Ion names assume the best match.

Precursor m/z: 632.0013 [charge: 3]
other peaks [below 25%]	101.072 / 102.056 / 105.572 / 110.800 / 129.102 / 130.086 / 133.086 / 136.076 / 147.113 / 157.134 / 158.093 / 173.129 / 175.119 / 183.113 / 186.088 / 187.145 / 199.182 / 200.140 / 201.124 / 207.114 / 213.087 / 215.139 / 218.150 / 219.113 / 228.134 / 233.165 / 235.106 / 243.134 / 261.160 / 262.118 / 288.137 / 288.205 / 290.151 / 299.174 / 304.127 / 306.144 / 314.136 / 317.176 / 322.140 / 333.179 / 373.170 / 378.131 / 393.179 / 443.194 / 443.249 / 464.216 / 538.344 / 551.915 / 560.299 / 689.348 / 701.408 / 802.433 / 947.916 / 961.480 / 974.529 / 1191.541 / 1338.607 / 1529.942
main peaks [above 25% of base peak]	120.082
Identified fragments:
* 147.11 = y1 +K
* 218.15 = y2 +A
* 333.18 = y3 +D
* 560.30 = y5 +NL
* 689.35 = y6 +E
* 802.43 = y7 +I
* 974.53 = y9 +TA
* 201.12 = b2 +IS
* 129.10 = y1-H2O
* 130.09 = y1-NH3
* 200.14 = y2-H2O
* 183.11 = b2-H2O
* 173.13 = a2
* 288.14 = int(SFA-H2O)
* 290.15 = int(FAA)
* 306.14 = int(SFA)
* 322.14 = int(SSF)
* 393.18 = int(SSFA)
* 102.06 = imm E
* 120.08 = imm F
Candidates, best first:
1. ISSFAALTETAIENLDAK - 0.90
Modifications: none; Formula: C83H136N20O30; Share of listed intensity explained: 50%

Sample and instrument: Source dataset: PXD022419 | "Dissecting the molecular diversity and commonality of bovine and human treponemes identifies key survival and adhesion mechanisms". The digestion used trypsin. Measurements were performed with Q Exactive as the instrument.